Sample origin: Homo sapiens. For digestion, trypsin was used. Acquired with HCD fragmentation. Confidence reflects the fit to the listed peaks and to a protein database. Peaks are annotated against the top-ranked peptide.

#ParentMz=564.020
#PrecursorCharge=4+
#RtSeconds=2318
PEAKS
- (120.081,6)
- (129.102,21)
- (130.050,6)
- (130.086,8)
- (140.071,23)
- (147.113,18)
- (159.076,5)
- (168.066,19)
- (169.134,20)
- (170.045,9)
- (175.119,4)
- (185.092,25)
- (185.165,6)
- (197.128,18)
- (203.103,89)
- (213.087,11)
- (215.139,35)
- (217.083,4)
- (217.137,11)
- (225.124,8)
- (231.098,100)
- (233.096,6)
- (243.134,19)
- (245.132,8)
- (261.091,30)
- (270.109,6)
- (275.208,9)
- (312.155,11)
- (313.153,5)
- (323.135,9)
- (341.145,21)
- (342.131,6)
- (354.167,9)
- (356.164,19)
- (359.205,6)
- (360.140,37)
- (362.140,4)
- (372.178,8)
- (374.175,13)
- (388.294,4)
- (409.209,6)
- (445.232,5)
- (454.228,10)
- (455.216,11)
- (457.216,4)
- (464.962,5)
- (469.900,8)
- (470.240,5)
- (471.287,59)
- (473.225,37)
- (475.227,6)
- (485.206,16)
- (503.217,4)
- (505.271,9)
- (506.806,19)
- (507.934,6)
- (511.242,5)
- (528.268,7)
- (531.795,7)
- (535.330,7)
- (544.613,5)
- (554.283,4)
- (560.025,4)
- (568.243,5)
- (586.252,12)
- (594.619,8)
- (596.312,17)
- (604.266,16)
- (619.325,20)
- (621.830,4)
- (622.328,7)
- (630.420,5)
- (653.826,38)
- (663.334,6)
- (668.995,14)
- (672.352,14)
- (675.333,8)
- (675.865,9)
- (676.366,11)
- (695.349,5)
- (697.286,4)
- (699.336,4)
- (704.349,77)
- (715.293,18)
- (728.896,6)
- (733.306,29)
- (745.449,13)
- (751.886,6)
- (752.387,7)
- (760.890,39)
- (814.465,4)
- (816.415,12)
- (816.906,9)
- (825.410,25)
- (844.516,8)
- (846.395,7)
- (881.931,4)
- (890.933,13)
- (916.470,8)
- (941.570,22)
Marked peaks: 147.113 y1, 275.208 y2, 535.330 y4, 531.795 y8^2, 596.312 y9^2, 653.826 y10^2, 704.349 y11^2, 469.900 y11^3, 760.890 y12^2, 825.410 y13^2, 890.933 y14^2, 231.098 b2, 360.140 b3, 473.225 b4, 604.266 b5, 733.306 b6, 846.395 b7, 129.102 y1-H2O, 130.086 y1-NH3, 621.830 y10-CH4SO^2, 672.352 y11-CH4SO^2, 695.349 y11-H2O^2, 728.896 y12-CH4SO^2, 751.886 y12-H2O^2, 816.415 y13-H2O^2, 816.906 y13-NH3^2, 881.931 y14-H2O^2, 213.087 b2-H2O, 342.131 b3-H2O, 455.216 b4-H2O, 586.252 b5-H2O, 715.293 b6-H2O, 203.103 a2, 445.232 a4, 197.128 internal-LT-H2O, 215.139 internal-LT, 217.083 internal-TD, 217.137 internal-LM-CO, 225.124 internal-EL-H2O, 233.096 internal-ME-CO, 243.134 internal-EL, 245.132 internal-LM, 261.091 internal-ME, 354.167 internal-EEL-H2O, 356.164 internal-ELM-H2O, 372.178 internal-EEL, 374.175 internal-ELM, 503.217 internal-EELM, 752.387 y12-H2O^2 M+1
Ranked matches:
1. TEELMELTDEQRNELM[Oxidation]KK (secure, 99%)
Modifications: oxidation on M16 | Elemental formula: C92H157N25O36S2 | Calculated mass: 2252.0664 Da | Matched intensity: 64% | Backbone bonds with an ion: 12 of 17 | Organism: Homo sapiens | Observed mass: 2252.051 Da